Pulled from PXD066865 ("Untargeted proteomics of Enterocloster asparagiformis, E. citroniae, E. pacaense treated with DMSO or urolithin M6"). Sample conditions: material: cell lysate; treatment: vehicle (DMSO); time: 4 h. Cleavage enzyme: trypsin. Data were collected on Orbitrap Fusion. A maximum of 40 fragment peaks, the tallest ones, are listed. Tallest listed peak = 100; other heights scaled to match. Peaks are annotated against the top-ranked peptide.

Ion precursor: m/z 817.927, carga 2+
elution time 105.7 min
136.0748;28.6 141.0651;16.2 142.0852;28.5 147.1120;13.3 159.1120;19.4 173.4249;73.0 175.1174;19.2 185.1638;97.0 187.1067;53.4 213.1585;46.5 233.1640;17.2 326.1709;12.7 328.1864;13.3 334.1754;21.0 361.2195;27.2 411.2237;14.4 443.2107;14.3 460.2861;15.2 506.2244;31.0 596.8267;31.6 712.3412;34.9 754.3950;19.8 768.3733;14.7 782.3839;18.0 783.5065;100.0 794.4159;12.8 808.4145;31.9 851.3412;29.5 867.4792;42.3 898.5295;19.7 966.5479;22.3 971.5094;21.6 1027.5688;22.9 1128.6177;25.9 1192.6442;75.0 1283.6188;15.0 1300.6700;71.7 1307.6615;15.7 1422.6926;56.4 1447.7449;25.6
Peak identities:
147.11  y1
411.22  y3
754.40  y6
867.48  y7
966.55  y8
1192.64  y10
596.83  y10++
1307.66  y11
1422.69  y12
213.16  b2
328.19  b3
443.21  b4
768.37  b7
185.16  a2
326.17  internal-PEV
136.07  immonium Y
Putative IDs:
  IVDDPEVIETITYK (confidence 99%)
Modifications: none | Formula: C74H119N15O26 | Calculated monoisotopic mass: 1633.8451 Da